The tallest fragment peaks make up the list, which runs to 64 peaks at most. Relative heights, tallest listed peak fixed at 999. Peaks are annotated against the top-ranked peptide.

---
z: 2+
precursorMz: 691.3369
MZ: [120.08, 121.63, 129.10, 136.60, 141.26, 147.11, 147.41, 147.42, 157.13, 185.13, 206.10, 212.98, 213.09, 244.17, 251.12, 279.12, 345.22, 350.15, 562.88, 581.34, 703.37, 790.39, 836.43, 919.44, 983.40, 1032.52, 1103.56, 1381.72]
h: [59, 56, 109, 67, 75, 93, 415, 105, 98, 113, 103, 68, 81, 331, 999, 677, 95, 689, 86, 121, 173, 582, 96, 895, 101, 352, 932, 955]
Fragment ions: 120.08 = immonium F, 129.10 = y1-H2O, 147.11 = y1, 157.13 = AL-CO internal, 185.13 = AL internal, 244.17 = y2, 251.12 = a2, 279.12 = b2, 345.22 = y3, 350.15 = b3, 703.37 = y7, 790.39 = y8, 919.44 = y9, 1032.52 = y10, 1103.56 = y11
Best hit: MFALESGEATTPK (confidence 99%)
Monoisotopic mass: 1380.6595 Da
Share of listed intensity explained: 73%
Backbone bonds with an ion: 8 of 12
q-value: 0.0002
Protein's organism: Trichoplusia ni
Precursor neutral mass: 1380.659 Da

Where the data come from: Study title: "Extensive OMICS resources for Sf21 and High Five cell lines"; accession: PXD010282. Species in the dataset: Spodoptera frugiperda and Trichoplusia ni. Sample details: strain: High Five; material: cells; extract: tryptic peptides, high pH reversed-phase prefractionated; method: MaxQuant Andromeda peak list, HCD FTMS. Proteolytic enzyme: trypsin. Peaks come from MaxQuant's processed lists, in which most multiply charged fragments are given as 1+.